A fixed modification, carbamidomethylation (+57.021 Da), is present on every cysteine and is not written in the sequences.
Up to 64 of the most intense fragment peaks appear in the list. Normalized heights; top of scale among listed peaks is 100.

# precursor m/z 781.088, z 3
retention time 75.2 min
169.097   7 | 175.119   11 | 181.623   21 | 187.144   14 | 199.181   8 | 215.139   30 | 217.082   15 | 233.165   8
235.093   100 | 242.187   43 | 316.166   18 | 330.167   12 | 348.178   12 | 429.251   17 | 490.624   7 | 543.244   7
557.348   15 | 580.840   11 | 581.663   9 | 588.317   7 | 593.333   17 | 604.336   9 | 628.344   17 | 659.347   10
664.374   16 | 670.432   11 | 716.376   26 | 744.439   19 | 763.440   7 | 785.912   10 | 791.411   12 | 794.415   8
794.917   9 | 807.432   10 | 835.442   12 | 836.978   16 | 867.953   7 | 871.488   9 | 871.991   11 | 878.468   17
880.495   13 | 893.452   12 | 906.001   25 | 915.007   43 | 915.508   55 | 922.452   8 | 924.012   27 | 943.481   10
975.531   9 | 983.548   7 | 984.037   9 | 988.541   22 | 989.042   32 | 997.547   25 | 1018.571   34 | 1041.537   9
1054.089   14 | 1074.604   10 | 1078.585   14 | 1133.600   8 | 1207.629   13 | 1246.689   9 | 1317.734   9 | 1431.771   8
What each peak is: 235.09 is y2, 348.18 is y3, 242.19 is b2, 557.35 is b5, 670.43 is b6, 744.44 is b14^2, 836.98 is b16^2, 880.50 is b17^2, 924.01 is b18^2, 997.55 is b19^2, 1054.09 is b20^2, 217.08 is y2-18, 330.17 is y3-18, 1041.54 is y20-18^2, 871.49 is b17-18^2, 915.01 is b18-18^2, 988.54 is b19-18^2, 169.10 is internal-PA, 187.14 is internal-LT-28, 215.14 is internal-LT, 316.17 is internal-PAF, 429.25 is internal-PAFI, 871.99 is b17-18^2+i, 915.51 is b18-18^2+i, 989.04 is b19-18^2+i
Leading candidate: LKPAFIKPYGTVTAANSSFLTD, high, 90%
Modified residues: none
Matched intensity: 56%
Neutral mass: 2340.242 Da
Peptide ends: one end was not made by the enzyme
Residues the ladder does not order: L1-K2, P3-F5, K7-A14, A15-N16, T21-D22

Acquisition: Sample organism: Cricetulus griseus. A non-antibody-producing CHO-K1GS cell line was grown in shake flasks to compare the proteome of exponential and stationary growth phases. Cells were harvested at 96 h (exponential, n = 4 flasks) and at 168 h (stationary, n = 4 flasks) after seeding. Conditions of this sample: strain: CHO-K1GS (non-antibody producing); material: cell pellet; medium: CD FortiCHO with 4 mM L-glutamine; treatment: cycloheximide before harvest; dose: 100 µg/ml for 5 min; time: 96 h (exponential phase). The protein sample was treated with trypsin for digestion. The fragmentation method was HCD, and the measurements were made on Orbitrap Eclipse.